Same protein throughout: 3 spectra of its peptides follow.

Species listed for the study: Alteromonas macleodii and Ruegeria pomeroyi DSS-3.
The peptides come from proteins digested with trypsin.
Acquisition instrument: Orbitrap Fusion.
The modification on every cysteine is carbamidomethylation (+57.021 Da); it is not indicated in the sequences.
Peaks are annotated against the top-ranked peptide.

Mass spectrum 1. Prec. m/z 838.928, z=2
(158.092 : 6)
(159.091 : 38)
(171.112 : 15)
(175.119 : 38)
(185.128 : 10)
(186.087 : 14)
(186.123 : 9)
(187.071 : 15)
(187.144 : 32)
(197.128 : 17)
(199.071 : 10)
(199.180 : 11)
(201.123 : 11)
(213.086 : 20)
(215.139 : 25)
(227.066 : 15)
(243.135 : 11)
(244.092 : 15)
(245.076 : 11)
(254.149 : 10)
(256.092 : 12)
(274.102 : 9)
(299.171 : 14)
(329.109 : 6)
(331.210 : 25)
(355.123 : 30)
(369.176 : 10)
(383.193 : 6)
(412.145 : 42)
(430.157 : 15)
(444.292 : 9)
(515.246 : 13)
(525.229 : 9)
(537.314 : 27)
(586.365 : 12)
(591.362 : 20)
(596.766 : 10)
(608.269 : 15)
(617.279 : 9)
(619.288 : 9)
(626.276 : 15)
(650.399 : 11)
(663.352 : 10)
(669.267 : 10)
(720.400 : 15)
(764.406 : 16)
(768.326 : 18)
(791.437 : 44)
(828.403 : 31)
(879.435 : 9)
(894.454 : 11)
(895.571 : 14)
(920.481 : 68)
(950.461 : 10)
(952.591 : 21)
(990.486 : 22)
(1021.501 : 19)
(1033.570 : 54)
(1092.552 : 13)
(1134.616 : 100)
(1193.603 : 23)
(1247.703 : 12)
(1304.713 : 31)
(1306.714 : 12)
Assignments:
m/z 175.119: y1 +R
m/z 331.210: y3 +GV
m/z 444.292: y4 +I
m/z 591.362: y5 +F
m/z 720.400: y6 +E
m/z 791.437: y7 +A
m/z 920.481: y8 +E
m/z 1033.570: y9 +I
m/z 1134.616: y10 +T
m/z 1247.703: y11 +L
m/z 1304.713: y12 +G
m/z 245.076: b2 +ED
m/z 430.157: b4 +QG
m/z 158.092: y1-NH3
m/z 227.066: b2-H2O
m/z 355.123: b3-H2O
m/z 412.145: b4-H2O
m/z 525.229: b5-H2O
m/z 626.276: b6-H2O
m/z 171.112: internal GL
m/z 186.087: internal QG
m/z 187.144: internal LT-CO
m/z 197.128: internal LT-H2O
m/z 215.139: internal LT
m/z 243.135: internal IE
m/z 244.092: internal DQ
m/z 299.171: internal QGL
Interpretation: EDQGLTIEAEFIGVR (firm, 99%)

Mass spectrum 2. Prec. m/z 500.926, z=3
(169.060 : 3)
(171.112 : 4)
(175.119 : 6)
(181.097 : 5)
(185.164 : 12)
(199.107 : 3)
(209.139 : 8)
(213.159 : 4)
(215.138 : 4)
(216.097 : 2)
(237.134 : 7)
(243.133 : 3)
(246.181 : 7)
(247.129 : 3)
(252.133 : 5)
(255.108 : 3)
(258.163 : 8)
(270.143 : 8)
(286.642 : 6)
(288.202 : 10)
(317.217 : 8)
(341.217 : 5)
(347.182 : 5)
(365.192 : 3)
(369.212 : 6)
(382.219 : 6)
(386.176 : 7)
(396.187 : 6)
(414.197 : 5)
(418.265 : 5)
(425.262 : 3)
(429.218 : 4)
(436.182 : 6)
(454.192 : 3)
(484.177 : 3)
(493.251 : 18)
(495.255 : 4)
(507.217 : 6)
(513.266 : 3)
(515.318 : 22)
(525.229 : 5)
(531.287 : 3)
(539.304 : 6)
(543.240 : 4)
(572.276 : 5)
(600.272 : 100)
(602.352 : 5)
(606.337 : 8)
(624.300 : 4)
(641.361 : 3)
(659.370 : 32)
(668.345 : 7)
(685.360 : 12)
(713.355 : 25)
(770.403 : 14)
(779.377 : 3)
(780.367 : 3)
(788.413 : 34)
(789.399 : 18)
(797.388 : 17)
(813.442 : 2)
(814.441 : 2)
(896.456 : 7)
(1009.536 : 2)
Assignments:
m/z 246.181: y2 +VK
m/z 317.217: y3 +A
m/z 418.265: y4 +T
m/z 515.318: y5 +P
m/z 258.163: y5 2+
m/z 602.352: y6 +S
m/z 659.370: y7 +G
m/z 788.413: y8 +E
m/z 386.176: b4
m/z 600.272: b6 +DV
m/z 713.355: b7 +I
m/z 641.361: y7-H2O
m/z 770.403: y8-H2O
m/z 255.108: b2-NH3
m/z 484.177: b5-NH3
m/z 572.276: a6
m/z 685.360: a7
m/z 495.255: precursor-NH3 3+
m/z 171.112: internal AV
m/z 181.097: internal PT-H2O
m/z 185.164: internal VI-CO
m/z 199.107: internal PT
m/z 213.159: internal VI
m/z 215.138: internal IE-CO
m/z 243.133: internal IE
m/z 252.133: internal PTA-H2O
m/z 270.143: internal PTA
m/z 369.212: internal PTAV
Interpretation: DRGGDVIEGSPTAVK (firm, 99%)
Probable second peptide in the scan: HVQQLVEENHLR, 3+, precursor 501.27. Ions: y1 175.119, b2 237.134, y2 288.202, b3 365.192, y3 425.262, b4 493.251, y4 539.304, b5 606.337, y5 668.345, y6 797.388, y7 896.456, y8 1009.536

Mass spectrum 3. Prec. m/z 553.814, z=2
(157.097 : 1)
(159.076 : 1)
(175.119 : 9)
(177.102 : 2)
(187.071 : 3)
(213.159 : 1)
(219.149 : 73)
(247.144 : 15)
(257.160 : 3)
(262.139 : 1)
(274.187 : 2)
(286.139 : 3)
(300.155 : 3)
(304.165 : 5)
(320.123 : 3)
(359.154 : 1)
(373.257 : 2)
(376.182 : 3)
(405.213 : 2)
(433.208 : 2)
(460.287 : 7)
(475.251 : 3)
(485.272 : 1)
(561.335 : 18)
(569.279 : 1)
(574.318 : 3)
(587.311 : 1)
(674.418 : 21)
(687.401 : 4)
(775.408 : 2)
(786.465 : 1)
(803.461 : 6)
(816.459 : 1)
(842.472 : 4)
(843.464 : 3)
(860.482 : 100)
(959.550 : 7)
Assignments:
m/z 175.119: y1 +R
m/z 274.187: y2 +V
m/z 373.257: y3 +V
m/z 460.287: y4 +S
m/z 561.335: y5 +T
m/z 674.418: y6 +L
m/z 803.461: y7 +E
m/z 860.482: y8 +G
m/z 959.550: y9 +V
m/z 247.144: b2 +FV
m/z 304.165: b3 +G
m/z 433.208: b4 +E
m/z 257.160: y2-NH3
m/z 842.472: y8-H2O
m/z 219.149: a2
m/z 405.213: a4
m/z 157.097: internal VG
m/z 159.076: internal GE-CO
m/z 187.071: internal GE
m/z 286.139: internal VGE
m/z 300.155: internal GEL
Interpretation: FVGELTSVVR (firm, 99%)

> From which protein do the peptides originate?
Transporter, Tim44 family (SPO3886, Q5LLN6, Ruegeria pomeroyi).

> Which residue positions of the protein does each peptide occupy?
EDQGLTIEAEFIGVR (132-146), FVGELTSVVR (168-177), DRGGDVIEGSPTAVK (178-192).

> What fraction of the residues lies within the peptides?
The sequence coverage is 40 of 218 residues, equal to 18%.